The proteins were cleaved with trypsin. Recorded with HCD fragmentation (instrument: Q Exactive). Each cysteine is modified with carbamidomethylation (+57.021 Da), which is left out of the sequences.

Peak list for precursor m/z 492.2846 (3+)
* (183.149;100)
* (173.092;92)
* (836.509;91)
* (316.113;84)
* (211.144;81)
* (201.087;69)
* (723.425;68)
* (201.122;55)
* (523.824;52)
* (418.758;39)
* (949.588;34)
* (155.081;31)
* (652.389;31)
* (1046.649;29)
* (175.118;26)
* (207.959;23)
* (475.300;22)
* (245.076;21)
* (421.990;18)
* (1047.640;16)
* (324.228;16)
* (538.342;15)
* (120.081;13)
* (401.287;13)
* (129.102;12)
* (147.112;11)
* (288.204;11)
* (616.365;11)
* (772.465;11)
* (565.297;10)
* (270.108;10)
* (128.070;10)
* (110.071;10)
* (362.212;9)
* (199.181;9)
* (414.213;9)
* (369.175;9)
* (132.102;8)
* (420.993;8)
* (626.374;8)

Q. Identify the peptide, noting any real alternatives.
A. {"AEDIPLLANHLLR": "99%"}

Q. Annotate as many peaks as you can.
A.
mz,ion
183.149,IP-CO internal
173.092,a2
836.509,y7
316.113,b3
211.144,IP internal
201.087,b2
723.425,y6
523.824,y9 2+
418.758,y7 2+
949.588,y8
652.389,y5
1046.649,y9
175.118,y1
475.300,y8 2+
245.076,ED internal
324.228,IPL internal
538.342,y4
401.287,y3
288.204,y2
110.071,Imm-H
362.212,y6 2+

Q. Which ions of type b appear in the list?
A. b2 and b3.

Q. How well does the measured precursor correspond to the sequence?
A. +1.1 ppm, based on a calculated m/z of 492.2841.

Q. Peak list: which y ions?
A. y1, y2, y3, y4, y5, y6, y7, y8 and y9.